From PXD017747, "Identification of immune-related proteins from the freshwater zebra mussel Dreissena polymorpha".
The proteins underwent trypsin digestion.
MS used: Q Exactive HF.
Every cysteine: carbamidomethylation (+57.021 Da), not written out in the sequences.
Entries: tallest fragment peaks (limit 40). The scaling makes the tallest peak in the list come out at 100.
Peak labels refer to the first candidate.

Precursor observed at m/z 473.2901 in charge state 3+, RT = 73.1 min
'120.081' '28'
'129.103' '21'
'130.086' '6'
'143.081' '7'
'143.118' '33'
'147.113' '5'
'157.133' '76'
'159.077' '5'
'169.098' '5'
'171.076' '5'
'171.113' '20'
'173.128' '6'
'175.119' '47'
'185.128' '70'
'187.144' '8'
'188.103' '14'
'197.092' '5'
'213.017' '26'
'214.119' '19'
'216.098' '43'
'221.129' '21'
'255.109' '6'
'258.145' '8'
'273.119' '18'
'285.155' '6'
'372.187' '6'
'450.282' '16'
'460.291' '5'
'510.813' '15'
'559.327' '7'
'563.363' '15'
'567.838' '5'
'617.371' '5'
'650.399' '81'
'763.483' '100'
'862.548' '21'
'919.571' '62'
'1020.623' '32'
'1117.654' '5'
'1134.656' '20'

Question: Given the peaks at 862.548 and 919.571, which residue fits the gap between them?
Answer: The difference is 57.023, which corresponds to glycine (G), residue mass 57.021.

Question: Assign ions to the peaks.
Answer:
mz,ion
120.081,imm F
143.118,internal AV-CO
157.133,a2
159.077,internal TG
171.113,internal AV
175.119,y1
185.128,b2
188.103,internal NT-CO
214.119,internal VN
216.098,internal NT
255.109,internal NTG-H2O
258.145,internal TGV
273.119,internal NTG
285.155,internal AVN
372.187,internal VNTG
450.282,y3
460.291,y8++
510.813,y9++
559.327,y10-NH3++
563.363,y4
567.838,y10++
617.371,y11++
650.399,y5
763.483,y6
862.548,y7
919.571,y8
1020.623,y9
1134.656,y10

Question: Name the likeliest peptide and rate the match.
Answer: IAVNTGVLSLFKR, 99%

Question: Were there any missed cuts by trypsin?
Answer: Yes: after K12 (1 in all).

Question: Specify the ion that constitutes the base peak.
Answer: The ion at m/z 763.483 is y6, corresponding to the last 6 residues (LSLFKR), charge 1+.